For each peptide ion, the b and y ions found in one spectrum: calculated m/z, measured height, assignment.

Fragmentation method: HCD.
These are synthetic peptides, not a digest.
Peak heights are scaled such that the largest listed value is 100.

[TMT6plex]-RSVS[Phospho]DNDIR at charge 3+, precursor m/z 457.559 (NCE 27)
175.119,8.00 <y1>;
237.155,2.00 <b2^2>;
286.690,3.00 <b3^2>;
288.203,100.00 <y2>;
403.230,1.00 <y3>;
427.702,4.00 <b5^2>;
517.273,4.00 <y4>;
542.237,68.99 <b7^2>;
598.779,2.00 <b8^2>;
632.300,3.00 <y5>

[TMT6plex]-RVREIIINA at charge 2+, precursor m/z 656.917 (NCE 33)
204.098,20.00 <y2>;
317.182,9.00 <y3>;
385.745,28.00 <b4^2>;
386.271,15.00 <b1>;
442.287,22.00 <b5^2>;
485.340,12.00 <b2>;
498.829,54.00 <b6^2>;
543.350,3.00 <y5>;
555.371,68.99 <b7^2>;
612.393,100.00 <b8^2>;
641.441,12.00 <b3>;
770.483,3.00 <b4>;
828.494,4.00 <y7>;
927.562,18.99 <y8>;
996.652,4.00 <b6>;
1109.736,5.00 <b7>

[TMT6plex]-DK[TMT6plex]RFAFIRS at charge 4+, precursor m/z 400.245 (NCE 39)
106.050,5.00 <y1>;
262.151,17.00 <y2>;
286.857,27.00 <b3^3>;
335.880,7.00 <b4^3>;
345.197,100.00 <b1>;
351.731,37.01 <b2^2>;
359.559,17.00 <b5^3>;
375.235,36.01 <y3>;
408.582,17.00 <b6^3>;
418.594,50.00 <y8^3>;
446.276,17.00 <b7^3>;
522.303,58.98 <y4>;
538.834,13.00 <b5^2>;
593.341,38.99 <y5>;
612.369,6.00 <b6^2>;
740.409,23.00 <y6>